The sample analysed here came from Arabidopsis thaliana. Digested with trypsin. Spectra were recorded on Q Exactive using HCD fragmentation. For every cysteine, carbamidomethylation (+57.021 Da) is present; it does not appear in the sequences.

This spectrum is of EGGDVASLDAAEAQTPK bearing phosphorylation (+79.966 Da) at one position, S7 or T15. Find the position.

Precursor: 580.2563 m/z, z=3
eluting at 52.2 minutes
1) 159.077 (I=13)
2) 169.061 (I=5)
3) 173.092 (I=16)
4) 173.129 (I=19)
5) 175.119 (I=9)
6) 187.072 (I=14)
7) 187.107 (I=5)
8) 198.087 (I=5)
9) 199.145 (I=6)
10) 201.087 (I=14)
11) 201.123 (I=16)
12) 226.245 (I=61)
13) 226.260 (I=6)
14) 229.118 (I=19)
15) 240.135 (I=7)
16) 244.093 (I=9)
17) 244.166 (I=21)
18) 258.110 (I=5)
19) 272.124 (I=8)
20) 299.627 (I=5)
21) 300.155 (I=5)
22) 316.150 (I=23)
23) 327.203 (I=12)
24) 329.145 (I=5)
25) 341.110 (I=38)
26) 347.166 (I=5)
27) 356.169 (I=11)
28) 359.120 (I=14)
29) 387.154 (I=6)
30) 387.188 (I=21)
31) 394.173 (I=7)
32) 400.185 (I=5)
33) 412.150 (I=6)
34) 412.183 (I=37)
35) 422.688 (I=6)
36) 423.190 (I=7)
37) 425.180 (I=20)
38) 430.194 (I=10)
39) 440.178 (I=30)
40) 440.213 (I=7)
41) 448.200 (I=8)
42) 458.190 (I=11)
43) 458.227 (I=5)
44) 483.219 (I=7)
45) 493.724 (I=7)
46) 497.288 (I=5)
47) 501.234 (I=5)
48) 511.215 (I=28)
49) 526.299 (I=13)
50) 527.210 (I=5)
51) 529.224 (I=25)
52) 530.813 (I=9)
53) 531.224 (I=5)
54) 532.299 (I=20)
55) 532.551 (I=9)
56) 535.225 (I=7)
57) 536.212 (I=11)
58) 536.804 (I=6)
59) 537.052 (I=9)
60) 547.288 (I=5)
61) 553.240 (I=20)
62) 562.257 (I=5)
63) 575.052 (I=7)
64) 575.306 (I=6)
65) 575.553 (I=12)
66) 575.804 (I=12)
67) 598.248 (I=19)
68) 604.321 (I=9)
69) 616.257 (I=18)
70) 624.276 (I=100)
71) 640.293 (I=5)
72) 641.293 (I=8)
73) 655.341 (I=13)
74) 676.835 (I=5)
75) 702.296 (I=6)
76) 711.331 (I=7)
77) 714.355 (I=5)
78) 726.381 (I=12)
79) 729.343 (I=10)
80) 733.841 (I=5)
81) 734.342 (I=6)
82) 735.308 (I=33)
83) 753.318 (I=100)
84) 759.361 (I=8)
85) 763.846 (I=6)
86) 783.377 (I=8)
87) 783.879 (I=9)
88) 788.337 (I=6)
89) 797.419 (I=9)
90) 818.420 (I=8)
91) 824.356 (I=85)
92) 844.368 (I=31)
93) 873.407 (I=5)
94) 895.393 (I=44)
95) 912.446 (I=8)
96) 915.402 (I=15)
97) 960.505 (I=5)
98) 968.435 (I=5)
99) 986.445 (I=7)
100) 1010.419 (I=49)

The ions y5 at 624.276, y6 at 753.318 and y7 at 824.356 fit T15 and not S7. The modification lies on T15, hence EGGDVASLDAAEAQT(ph)PK.

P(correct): 99%
Matched peaks:
mz,ion
624.276,y5
753.318,y6
824.356,y7
1010.419,y9
895.393,y8
341.110,b4-18
735.308,y6-18
844.368,b9
440.178,b5-18
511.215,b6-18
529.224,b6
316.150,SLD internal
244.166,y2
387.188,ASLD internal
553.240,y4
425.180,y3
598.248,b7-18
229.118,LD internal
173.129,SL-28 internal
616.257,b7
201.123,SL internal
173.092,AE-28 internal
915.402,b10
187.072,b2
359.120,b4
201.087,AE internal
159.077,a2
526.299,y5-98
655.341,y6-98
327.203,y3-98
726.381,y7-98
536.212,y4-17
458.190,b5
729.343,b8
430.194,a5
797.419,y8-98
244.093,b3
641.293,y12^2
912.446,y9-98
272.124,GDV internal
448.200,y8^2
711.331,b8-18
986.445,b11
535.225,y4-18
387.154,DAAE internal
258.110,DAA internal
501.234,a6
562.257,y10^2
169.061,b2-18
300.155,LDA internal
329.145,EAQ internal
400.185,AEAQ internal
968.435,b11-18